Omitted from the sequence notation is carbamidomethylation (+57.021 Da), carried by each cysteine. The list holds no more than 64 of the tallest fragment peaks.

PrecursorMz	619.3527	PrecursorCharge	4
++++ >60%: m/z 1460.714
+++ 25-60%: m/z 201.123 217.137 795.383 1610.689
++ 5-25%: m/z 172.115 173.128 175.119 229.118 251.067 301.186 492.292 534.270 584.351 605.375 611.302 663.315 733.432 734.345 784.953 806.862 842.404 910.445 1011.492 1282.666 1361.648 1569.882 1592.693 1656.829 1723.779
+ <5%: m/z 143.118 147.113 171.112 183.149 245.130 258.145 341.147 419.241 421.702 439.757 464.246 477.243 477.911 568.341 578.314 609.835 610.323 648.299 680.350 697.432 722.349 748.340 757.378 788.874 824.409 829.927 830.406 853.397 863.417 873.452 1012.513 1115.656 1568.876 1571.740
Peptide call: VKLEGHELPNELPAHLLPPSKR, tentative
Peaks accounted for: 175.119: y1 | 584.351: y5 | 697.432: y6 | 1115.656: y10 | 1568.876: y14 | 784.953: y14(2+)

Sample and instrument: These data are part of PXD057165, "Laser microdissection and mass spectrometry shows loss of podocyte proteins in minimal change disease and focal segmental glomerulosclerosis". Origin (species): Homo sapiens. FFPE kidney sections on PEN slides, deparaffinized; glomeruli laser-microdissected; proteins extracted by heating at 98°C in Tris/zwittergent, reduced with TCEP, alkylated with iodoacetamide, digested with trypsin/LysC; label-free LC-MS/MS on Q Exactive. Recorded for this sample: material: kidney glomeruli (laser-microdissected, FFPE biopsy); clinical group: membranous nephropathy. Proteolysis was carried out with trypsin. These spectra were measured on Q Exactive.